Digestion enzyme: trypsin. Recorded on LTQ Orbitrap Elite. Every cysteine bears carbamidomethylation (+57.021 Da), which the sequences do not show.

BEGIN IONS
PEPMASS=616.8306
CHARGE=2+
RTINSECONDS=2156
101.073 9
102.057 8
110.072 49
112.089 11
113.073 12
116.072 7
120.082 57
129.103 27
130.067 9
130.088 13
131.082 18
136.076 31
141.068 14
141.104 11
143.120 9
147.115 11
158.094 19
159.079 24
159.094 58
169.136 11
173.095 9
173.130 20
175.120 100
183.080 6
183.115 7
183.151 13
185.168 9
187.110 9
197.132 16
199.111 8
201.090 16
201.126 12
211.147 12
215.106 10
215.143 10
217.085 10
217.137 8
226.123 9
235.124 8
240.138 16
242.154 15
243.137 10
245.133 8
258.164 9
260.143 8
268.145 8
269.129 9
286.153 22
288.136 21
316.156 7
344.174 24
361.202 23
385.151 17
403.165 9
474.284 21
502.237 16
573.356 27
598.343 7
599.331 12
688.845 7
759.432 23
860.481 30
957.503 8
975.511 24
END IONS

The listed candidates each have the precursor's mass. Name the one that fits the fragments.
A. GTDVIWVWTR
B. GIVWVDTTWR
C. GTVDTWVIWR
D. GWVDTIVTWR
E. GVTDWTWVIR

GTVDTWVIWR, candidate C. Per candidate, the matched b and y ions number 3 for A, 2 for B, 8 for C, 2 for D and 4 for E.

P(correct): 99%
Fragment assignments: 175.12 = y(1), 361.20 = y(2), 474.28 = y(3), 573.36 = y(4), 759.43 = y(5), 860.48 = y(6), 975.51 = y(7), 159.08 = b(2), 158.09 = y(1)-17, 344.17 = y(2)-17, 957.50 = y(7)-18, 141.07 = b(2)-18, 240.14 = b(3)-18, 131.08 = a(2), 385.15 = int(DTW-18), 403.17 = int(DTW), 112.09 = imm. R-17, 159.09 = imm. W